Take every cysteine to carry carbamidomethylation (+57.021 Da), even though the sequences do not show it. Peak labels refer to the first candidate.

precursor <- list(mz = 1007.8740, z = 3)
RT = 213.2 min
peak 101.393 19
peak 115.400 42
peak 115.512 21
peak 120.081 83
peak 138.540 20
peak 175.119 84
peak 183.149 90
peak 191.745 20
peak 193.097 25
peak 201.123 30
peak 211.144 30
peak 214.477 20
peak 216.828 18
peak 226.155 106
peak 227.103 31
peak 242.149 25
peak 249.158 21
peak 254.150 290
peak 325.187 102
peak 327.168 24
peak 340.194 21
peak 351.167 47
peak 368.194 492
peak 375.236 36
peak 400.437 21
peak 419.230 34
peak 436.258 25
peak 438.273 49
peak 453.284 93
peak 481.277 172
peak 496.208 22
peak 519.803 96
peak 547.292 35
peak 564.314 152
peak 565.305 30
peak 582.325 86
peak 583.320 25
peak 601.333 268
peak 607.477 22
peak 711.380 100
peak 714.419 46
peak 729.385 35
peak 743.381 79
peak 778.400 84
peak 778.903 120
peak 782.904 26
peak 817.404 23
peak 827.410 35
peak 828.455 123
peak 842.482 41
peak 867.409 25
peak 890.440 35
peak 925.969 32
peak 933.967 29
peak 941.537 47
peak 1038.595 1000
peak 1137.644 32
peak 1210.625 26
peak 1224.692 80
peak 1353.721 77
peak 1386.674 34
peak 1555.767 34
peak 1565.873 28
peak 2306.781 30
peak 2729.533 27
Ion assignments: 120.081 is F immonium, 175.119 is y1, 183.149 is internal PL-CO, 201.123 is internal SL, 211.144 is internal PL, 226.155 is a2, 227.103 is internal PE, 254.150 is b2, 325.187 is internal PLN, 340.194 is a3, 351.167 is b3-NH3, 368.194 is b3, 375.236 is y3, 438.273 is internal PLNL, 453.284 is a4, 481.277 is b4, 519.803 is y9++, 564.314 is b5-H2O, 565.305 is b5-NH3, 582.325 is b5, 583.320 is y5-H2O, 601.333 is y5, 711.380 is b6-H2O, 714.419 is y6, 729.385 is b6, 778.400 is b13++, 778.903 is b13++ isotope, 828.455 is y7, 842.482 is b7, 890.440 is b15-H2O++, 933.967 is b16-H2O++, 941.537 is y8, 1038.595 is y9, 1137.644 is y10, 1224.692 is y11, 1353.721 is y12, 1555.767 is b13
Peptide: [Delta:H(2)C(2)]-LNNLTFLYLDHNALESVPLNLPESLR
Confidence in the match: 0.90
Precursor mass error: +1.0 ppm
Cleavages seen: 17 of 25
Organism: Homo sapiens
Precursor neutral mass: 3020.600 Da
Order taken from the database: L1-N2, Y8-A13, P22-E23, S24-L25

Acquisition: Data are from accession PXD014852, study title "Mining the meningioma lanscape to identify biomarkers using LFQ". Species sampled: Homo sapiens. The protease used was trypsin. Acquisition details: instrument Q Exactive, fragmentation HCD.